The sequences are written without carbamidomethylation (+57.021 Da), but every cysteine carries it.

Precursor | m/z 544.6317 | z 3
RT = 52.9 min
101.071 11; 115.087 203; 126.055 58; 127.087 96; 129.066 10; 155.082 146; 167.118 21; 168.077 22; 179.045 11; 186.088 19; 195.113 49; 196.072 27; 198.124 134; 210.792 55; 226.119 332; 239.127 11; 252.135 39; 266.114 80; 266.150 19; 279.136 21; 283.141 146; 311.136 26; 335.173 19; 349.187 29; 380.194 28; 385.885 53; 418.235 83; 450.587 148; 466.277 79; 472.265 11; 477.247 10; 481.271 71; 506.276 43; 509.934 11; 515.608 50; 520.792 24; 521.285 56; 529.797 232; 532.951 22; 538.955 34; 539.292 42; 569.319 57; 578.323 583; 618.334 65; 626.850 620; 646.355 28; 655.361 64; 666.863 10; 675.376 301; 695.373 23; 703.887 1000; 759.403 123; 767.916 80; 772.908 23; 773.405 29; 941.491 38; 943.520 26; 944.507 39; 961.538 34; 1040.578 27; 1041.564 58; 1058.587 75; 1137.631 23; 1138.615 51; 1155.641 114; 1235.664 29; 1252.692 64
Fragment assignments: imm. Q at 101.07; GP-CO internal at 127.09; GP internal at 155.08; PP-CO internal at 167.12; QG internal at 186.09; PP internal at 195.11; a2 at 198.12; b2 at 226.12; GPP internal at 252.14; b3-NH3 at 266.11; b3 at 283.14; GPPP internal at 349.19; b4 at 380.19; y13+++ at 450.59; y4 at 466.28; b5 at 477.25; y9++ at 481.27; y10-NH3++ at 521.29; y10++ at 529.80; prec-NH3+++ at 538.96; prec-NH3+++ M+1 at 539.29; y11++ at 578.32; y12-NH3++ at 618.33; y12++ at 626.85; y13-NH3++ at 666.86; y13++ at 675.38; y14-NH3++ at 695.37; y14++ at 703.89; y15-NH3++ at 759.40; y15++ at 767.92; y9-NH3 at 944.51; y9 at 961.54; y10-NH3 at 1041.56; y10 at 1058.59; y11-NH3 at 1138.62; y11 at 1155.64; y12-NH3 at 1235.66; y12 at 1252.69
First choice: PQGPPPPPQGGRPPRP [0.99]
Mods: none
Monoisotopic mass: 1630.8692 Da
Intensity explained: 82%
Source protein: Basic salivary proline-rich protein 4 (PRB4, P10163)
Order not shown by the fragments: P8-R12, P13-P16

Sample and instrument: The biological material was derived from Homo sapiens. Recorded for this sample: material: stimulated saliva; extract: LysC and trypsin digest; method: nano-LC C18 reversed phase, Q Exactive HF, top12 DDA HCD. Fragmentation mode: HCD.